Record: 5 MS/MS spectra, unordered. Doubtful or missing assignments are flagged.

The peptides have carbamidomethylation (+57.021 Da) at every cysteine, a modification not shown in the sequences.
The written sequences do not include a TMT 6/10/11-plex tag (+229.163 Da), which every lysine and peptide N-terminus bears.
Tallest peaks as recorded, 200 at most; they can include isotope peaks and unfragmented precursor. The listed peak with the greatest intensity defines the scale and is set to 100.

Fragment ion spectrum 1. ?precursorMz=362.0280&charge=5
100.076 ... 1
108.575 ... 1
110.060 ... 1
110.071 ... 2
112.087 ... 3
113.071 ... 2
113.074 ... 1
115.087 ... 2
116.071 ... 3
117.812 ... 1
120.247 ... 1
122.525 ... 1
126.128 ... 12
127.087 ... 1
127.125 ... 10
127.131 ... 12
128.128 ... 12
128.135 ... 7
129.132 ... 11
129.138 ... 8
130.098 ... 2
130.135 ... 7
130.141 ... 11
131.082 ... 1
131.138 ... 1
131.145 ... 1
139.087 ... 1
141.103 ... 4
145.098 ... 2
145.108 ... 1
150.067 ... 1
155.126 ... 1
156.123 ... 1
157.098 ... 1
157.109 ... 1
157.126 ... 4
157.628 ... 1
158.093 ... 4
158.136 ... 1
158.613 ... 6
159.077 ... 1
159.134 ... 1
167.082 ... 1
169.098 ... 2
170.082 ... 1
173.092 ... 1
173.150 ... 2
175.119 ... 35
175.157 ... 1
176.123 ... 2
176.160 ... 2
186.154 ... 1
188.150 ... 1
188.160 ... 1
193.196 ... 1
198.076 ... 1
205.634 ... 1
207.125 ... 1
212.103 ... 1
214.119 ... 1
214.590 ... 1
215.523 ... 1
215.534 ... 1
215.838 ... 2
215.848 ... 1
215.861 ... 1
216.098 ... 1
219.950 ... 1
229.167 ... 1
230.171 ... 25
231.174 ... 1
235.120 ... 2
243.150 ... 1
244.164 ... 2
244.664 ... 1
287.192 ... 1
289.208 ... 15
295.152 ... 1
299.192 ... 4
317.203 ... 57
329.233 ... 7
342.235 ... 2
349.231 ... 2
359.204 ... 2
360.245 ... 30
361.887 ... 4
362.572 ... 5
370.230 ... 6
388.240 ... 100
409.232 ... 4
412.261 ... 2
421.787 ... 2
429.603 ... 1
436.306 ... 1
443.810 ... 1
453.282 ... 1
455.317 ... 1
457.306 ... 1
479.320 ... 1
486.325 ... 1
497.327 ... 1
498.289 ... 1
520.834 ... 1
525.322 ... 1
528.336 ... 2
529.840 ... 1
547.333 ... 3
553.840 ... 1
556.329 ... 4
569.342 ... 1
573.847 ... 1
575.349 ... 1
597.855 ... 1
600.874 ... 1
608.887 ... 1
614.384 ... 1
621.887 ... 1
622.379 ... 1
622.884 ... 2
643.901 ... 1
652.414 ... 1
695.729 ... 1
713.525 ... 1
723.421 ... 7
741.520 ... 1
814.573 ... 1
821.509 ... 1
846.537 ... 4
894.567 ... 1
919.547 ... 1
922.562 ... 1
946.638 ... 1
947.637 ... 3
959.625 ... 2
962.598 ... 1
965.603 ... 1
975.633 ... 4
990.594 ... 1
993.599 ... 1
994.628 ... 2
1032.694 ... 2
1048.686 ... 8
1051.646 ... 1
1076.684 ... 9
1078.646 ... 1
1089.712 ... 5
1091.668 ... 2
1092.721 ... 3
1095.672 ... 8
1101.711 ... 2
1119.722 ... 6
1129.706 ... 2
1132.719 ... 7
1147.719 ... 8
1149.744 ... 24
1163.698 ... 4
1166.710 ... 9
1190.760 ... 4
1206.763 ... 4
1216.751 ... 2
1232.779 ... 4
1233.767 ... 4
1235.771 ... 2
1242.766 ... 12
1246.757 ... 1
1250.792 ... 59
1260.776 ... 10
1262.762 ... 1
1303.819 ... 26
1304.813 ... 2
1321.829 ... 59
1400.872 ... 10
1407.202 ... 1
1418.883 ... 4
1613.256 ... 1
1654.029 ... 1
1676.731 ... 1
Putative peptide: no confident match

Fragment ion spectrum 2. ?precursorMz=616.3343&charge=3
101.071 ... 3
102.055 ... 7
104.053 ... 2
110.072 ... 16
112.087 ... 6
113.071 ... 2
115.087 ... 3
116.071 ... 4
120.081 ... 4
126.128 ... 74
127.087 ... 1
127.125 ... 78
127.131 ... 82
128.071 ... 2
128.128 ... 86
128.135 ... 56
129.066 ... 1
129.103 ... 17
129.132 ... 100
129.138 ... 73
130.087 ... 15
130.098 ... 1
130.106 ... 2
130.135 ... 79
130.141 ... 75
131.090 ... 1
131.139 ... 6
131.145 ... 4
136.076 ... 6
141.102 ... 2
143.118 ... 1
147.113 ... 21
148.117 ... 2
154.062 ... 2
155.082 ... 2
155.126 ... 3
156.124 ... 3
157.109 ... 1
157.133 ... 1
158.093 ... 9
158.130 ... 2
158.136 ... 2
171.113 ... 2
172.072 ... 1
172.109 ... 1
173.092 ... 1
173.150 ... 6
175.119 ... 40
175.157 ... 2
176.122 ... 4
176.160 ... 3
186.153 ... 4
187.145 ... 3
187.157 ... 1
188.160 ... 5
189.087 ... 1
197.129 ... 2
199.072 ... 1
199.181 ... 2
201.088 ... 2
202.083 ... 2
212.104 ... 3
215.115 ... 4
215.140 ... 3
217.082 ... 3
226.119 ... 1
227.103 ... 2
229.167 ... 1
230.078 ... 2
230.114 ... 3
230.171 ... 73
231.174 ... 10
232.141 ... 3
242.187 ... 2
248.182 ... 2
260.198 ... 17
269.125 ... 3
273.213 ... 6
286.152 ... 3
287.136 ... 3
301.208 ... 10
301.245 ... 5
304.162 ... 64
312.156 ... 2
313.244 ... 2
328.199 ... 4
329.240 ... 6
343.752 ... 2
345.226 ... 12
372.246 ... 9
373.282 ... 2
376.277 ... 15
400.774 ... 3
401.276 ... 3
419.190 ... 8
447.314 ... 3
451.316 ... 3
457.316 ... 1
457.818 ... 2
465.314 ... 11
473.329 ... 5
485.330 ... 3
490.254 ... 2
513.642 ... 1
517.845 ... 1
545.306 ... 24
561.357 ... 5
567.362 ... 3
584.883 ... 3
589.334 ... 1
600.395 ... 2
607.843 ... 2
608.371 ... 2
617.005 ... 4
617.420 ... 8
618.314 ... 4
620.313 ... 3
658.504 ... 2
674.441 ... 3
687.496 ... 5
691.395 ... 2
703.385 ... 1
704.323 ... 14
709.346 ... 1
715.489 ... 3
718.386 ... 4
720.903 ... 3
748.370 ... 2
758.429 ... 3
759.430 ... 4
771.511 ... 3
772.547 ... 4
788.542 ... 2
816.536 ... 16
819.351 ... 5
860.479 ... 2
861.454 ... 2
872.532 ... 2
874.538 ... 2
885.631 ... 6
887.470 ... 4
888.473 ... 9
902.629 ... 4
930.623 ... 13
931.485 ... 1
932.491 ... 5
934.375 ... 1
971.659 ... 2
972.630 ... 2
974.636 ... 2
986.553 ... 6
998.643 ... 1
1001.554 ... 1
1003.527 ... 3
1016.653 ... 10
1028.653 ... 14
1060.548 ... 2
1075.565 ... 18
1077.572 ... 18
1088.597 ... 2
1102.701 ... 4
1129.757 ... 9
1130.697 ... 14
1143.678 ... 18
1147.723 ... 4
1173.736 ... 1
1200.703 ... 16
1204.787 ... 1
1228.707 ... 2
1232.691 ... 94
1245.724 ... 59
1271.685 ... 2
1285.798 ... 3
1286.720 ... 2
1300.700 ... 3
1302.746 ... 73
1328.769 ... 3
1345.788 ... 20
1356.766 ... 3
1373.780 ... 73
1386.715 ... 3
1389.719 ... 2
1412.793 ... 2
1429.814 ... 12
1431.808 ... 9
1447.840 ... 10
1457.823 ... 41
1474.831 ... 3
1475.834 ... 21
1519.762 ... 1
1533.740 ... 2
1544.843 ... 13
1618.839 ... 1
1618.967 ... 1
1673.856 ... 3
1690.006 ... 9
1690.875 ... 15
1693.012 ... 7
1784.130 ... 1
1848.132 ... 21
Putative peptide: unassigned

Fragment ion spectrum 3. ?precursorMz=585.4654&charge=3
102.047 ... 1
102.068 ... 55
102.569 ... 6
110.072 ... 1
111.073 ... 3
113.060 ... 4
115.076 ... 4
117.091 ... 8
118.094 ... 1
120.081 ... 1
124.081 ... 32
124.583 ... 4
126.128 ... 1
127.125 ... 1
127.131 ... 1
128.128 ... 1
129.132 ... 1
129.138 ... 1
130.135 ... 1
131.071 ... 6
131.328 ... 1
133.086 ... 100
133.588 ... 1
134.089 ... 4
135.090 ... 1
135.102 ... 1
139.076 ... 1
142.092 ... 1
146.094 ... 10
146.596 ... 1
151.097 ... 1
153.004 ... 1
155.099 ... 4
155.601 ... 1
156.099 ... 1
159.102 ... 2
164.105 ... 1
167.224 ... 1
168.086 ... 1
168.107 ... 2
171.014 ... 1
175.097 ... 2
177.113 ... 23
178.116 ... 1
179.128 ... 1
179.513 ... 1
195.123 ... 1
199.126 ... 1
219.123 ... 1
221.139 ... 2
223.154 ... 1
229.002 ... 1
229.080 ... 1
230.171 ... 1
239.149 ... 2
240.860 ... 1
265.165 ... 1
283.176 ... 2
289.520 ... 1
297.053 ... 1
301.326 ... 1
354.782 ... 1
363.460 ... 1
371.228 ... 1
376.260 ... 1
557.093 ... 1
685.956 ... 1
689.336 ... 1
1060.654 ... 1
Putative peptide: no confident match

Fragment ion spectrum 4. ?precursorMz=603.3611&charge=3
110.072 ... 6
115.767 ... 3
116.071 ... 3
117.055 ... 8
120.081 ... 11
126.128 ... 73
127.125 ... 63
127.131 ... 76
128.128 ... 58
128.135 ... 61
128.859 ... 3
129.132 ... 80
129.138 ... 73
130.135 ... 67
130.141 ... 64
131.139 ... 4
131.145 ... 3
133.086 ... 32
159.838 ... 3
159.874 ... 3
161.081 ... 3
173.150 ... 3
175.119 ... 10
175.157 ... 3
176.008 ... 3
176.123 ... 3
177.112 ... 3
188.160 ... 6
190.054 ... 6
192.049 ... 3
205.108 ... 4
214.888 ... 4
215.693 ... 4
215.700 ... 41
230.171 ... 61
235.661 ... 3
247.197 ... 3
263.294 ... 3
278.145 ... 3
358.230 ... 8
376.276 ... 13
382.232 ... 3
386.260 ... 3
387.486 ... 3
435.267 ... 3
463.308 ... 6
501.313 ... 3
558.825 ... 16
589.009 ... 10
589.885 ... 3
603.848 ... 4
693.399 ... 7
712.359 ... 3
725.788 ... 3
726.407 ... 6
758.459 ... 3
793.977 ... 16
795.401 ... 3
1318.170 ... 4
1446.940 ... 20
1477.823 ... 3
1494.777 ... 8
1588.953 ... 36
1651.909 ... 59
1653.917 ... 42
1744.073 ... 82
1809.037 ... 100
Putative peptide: none found

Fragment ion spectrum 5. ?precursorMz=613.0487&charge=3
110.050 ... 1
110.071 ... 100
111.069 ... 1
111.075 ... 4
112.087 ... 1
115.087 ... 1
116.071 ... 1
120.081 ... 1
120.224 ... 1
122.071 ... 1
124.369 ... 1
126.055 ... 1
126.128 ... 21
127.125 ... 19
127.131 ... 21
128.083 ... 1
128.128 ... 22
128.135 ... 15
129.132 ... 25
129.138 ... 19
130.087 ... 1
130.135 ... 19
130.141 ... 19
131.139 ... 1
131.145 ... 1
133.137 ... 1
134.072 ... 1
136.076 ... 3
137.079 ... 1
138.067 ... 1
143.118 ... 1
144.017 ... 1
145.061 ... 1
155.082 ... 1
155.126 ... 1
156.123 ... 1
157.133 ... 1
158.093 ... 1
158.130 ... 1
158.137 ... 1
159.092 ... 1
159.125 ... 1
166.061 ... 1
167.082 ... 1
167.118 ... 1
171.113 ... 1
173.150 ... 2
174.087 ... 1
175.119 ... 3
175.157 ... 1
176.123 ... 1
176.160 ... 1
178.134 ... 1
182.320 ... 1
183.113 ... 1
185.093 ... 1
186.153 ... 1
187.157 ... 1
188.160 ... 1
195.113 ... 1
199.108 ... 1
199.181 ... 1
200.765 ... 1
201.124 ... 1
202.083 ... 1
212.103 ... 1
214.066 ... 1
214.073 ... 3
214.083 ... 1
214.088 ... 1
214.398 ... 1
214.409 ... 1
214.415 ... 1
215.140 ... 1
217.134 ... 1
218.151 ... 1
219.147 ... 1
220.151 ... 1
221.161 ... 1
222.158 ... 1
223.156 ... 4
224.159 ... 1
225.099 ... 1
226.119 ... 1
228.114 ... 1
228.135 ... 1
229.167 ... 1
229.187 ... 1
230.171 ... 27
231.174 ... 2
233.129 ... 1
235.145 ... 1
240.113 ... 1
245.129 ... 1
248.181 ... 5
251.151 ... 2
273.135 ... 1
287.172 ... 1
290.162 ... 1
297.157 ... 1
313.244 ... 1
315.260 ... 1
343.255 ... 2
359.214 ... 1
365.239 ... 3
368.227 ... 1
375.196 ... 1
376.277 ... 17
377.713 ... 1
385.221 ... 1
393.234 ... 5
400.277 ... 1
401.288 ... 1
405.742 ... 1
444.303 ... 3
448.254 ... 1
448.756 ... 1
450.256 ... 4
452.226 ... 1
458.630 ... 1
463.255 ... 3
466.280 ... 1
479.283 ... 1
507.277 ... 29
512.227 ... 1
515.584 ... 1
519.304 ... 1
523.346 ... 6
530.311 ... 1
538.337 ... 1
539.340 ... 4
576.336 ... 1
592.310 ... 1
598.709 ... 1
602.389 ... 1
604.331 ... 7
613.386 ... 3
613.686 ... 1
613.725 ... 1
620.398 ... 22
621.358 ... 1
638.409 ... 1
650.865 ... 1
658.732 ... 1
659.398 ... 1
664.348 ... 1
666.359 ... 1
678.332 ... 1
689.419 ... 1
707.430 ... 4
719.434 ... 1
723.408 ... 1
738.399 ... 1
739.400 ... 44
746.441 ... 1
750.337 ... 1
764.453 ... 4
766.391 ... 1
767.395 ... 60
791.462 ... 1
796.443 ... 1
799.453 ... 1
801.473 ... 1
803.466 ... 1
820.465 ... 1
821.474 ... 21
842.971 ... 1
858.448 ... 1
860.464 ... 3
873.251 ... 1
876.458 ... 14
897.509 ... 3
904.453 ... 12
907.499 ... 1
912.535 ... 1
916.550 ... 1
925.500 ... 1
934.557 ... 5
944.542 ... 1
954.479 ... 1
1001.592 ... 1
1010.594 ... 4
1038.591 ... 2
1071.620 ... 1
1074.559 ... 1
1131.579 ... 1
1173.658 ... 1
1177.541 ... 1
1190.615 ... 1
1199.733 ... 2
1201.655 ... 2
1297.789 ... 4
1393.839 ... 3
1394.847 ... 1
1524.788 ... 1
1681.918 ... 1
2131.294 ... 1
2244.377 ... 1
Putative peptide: ITPPPGATKDILR
Confidence: leaning, 75%
Also possible: none found
Ion assignments:
  112.087 R-NH3 immonium
  126.128 reporter
  127.125 reporter
  127.131 reporter
  128.128 reporter
  128.135 reporter
  129.132 reporter
  129.138 reporter
  130.135 reporter
  130.141 reporter
  131.139 reporter
  131.145 reporter
  158.093 y1-NH3
  175.119 y1
  176.123 y1 13C
  230.171 intact tag
  231.174 intact tag 13C
  315.260 a1
  343.255 b1
  401.288 y3
  444.303 b2
  523.346 b3-H2O
  620.398 b4-H2O
  638.409 b4
  1199.733 y9
  1393.839 y11
  1394.847 y11 13C

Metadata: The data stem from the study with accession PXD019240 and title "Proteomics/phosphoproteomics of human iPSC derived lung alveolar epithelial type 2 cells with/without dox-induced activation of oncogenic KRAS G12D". Sample from Homo sapiens. The protease used was trypsin. The instrument used was Q Exactive HF-X. Fragment m/z values are singly charged equivalents where a charge could be assigned, and as recorded otherwise.